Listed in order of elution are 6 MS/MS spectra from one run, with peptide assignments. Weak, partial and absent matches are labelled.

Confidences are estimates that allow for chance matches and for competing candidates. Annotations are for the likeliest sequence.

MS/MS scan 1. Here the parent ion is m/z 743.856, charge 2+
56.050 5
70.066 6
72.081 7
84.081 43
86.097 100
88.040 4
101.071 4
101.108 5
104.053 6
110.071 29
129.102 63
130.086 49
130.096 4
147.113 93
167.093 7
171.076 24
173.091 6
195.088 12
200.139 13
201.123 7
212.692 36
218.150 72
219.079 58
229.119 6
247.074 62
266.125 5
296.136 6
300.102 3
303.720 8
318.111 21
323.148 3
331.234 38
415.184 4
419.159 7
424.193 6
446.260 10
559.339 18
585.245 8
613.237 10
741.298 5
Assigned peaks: Imm-L/I = 86.097, y1 = 147.113, y2 = 218.150, y1-18 = 129.102, b2 = 247.074, a2 = 219.079, y1-17 = 130.086, Imm-K-17 = 84.081, y3 = 331.234, Imm-H = 110.071, b3 = 318.111, y5 = 559.339, y2-18 = 200.139, int GH = 195.088, y4 = 446.260, b6 = 613.237, a6 = 585.245, b4 = 419.159, int GH-28 = 167.093, y2-17 = 201.123, int TGH = 296.136, int TGHQ = 424.193, int AT = 173.091, Imm-M = 104.053, int DL = 229.119, int HQ = 266.125, b7 = 741.298, Imm-K = 101.108, a1 = 88.040, int ADLD = 415.184, Imm-Q = 101.071, b3-18 = 300.102, int GHQ = 323.148
Interpretation: DMATGHQADLDLAK as its M+1 isotope (prob. 0.99)
Modifications: none
Formula: C61H100N18O23S
Matched intensity: 90%
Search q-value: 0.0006

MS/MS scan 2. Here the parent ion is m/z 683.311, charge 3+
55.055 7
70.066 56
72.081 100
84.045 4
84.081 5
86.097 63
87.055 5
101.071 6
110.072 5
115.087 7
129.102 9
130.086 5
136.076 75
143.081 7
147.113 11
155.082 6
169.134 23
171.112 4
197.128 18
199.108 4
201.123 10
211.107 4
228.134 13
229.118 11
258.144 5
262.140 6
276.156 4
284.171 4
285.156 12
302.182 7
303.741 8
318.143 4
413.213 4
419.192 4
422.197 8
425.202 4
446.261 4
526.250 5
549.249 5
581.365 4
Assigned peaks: Imm-V = 72.081, Imm-Y = 136.076, Imm-L/I = 86.097, Imm-P = 70.066, int DL = 229.118, y1 = 147.113, int LS = 201.123, y1-18 = 129.102, y7(2+) = 422.197, b2 = 143.081, a2 = 115.087, y2 = 262.140, int PG = 155.082, Imm-Q = 101.071, y1-17 = 130.086, Imm-N = 87.055, y4 = 526.250, Imm-K-17 = 84.081, y3 = 425.202, Imm-Q-17 = 84.045, int PGYT = 419.192, int PGY = 318.143, int VA = 171.112
Interpretation: AAN[+0.9840]GQDLSNYVAPGYTYDK (prob. 0.35) / AANGQDLSN[+0.9840]YVAPGYTYDK (prob. 0.05)

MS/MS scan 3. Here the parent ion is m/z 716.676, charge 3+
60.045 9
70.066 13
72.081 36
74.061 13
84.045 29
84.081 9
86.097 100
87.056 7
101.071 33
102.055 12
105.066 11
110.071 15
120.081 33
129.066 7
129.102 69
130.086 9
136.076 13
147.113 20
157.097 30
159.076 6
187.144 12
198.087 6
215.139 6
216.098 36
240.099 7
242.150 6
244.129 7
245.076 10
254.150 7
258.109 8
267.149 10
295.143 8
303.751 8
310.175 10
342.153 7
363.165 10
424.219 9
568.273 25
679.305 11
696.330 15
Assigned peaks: Imm-L/I = 86.097, a2 = 129.102, int SQ = 216.098, Imm-V = 72.081, Imm-F = 120.081, Imm-Q = 101.071, b2 = 157.097, Imm-E-18 = 84.045, y5 = 568.273, y1 = 147.113, y6 = 696.330, y1(2+) = 74.061, Imm-Y = 136.076, Imm-E = 102.055, int TI-28 = 187.144, y6-17 = 679.305, int DE = 245.076, int SQF = 363.165, y2 = 310.175, int FF-28 = 267.149, Imm-K-17 = 84.081, y1-17 = 130.086, y3 = 424.219, Imm-S = 60.045, int EQ = 258.109, int FF = 295.143, int AG = 129.066, b3 = 244.129, int EQ-18 = 240.099, Imm-N = 87.056, int IQ = 242.150, int TI = 215.139, int GT = 159.076, int SQ-18 = 198.087
Interpretation: GVSQFFADEQAGTIQGSNYK as its M+1 isotope (prob. 0.90)
Modifications: none
Formula: C94H139N25O33
Matched intensity: 91%
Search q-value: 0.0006

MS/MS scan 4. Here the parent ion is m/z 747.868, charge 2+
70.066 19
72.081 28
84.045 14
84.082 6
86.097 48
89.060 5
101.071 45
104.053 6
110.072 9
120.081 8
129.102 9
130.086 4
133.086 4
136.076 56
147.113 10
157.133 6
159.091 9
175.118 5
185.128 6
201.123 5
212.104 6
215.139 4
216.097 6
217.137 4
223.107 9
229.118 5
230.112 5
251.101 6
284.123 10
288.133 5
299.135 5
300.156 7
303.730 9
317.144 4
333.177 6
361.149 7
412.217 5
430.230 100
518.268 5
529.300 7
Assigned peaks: y4 = 430.230, Imm-Y = 136.076, Imm-L/I = 86.097, Imm-Q = 101.071, Imm-V = 72.081, Imm-P = 70.066, Imm-E-18 = 84.045, int PGE = 284.123, y1 = 147.113, a2 = 223.107, Imm-W = 159.091, y1-18 = 129.102, int ADI = 300.156, b3-18 = 361.149, y5 = 529.300, b2 = 251.101, y3 = 333.177, int QT-18 = 212.104, int SQ = 216.097, Imm-K-17 = 84.082, int QT = 230.112, int SQT-18 = 299.135, int DI-28 = 201.123, int DI = 229.118, y4-18 = 412.217, int TW = 288.133, y1-17 = 130.086, int SQT = 317.144
Interpretation: YSQTWADIVPGEK as its M+1 isotope (prob. 0.65)

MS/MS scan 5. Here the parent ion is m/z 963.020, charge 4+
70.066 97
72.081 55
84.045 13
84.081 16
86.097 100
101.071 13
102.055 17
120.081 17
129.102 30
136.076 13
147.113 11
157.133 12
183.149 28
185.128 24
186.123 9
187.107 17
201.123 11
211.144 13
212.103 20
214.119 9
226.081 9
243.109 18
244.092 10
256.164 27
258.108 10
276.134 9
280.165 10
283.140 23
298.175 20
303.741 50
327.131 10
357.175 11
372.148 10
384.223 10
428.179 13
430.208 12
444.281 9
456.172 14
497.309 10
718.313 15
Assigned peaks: none
Interpretation: no confident match

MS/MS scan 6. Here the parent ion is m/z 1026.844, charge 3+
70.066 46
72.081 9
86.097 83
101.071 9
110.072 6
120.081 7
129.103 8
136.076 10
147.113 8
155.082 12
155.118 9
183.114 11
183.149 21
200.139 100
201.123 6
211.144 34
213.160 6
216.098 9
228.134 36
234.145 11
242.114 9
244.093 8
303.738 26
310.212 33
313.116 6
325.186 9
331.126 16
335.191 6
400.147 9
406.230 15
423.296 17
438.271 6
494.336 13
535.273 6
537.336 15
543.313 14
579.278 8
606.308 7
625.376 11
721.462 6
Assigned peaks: a2 = 200.139, Imm-L/I = 86.097, Imm-P = 70.066, b2 = 228.134, int IP = 211.144, int PIV = 310.212, int IP-28 = 183.149, int IPIV = 423.296, int SQD = 331.126, y4 = 406.230, b5 = 537.336, int PIVLA = 494.336, int PG = 155.082, y2 = 234.145, int SL-18 = 183.114, Imm-Y = 136.076, b3 = 325.186, Imm-Q = 101.071, int PGS = 242.114, Imm-V = 72.081, int SQ = 216.098, y1 = 147.113, y1-18 = 129.103, int QD = 244.093, y11(2+) = 579.278, Imm-F = 120.081, y6 = 606.308, int SL = 201.123, int IV = 213.160, y5 = 535.273, b4 = 438.271, y3 = 335.191, b7 = 721.462, int SQD-18 = 313.116
Interpretation: NIPIVLAM[+15.9949]YDTASQDSLAPGSFYAEATSK as its M+2 isotope (prob. 0.90)
Modifications: oxidation on M8
Formula: C136H210N32O47S
Matched intensity: 89%
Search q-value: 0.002

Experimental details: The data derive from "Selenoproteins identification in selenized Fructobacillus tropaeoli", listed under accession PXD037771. The sample derives from Fructobacillus tropaeoli. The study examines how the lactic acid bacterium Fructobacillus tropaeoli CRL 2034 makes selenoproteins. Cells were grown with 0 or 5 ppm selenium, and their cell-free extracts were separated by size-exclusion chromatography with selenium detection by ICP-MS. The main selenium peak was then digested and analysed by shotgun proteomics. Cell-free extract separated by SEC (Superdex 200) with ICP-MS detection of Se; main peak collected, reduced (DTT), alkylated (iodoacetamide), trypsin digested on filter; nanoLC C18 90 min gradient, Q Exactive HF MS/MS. Protease used: trypsin. These are HCD spectra acquired on Q Exactive HF.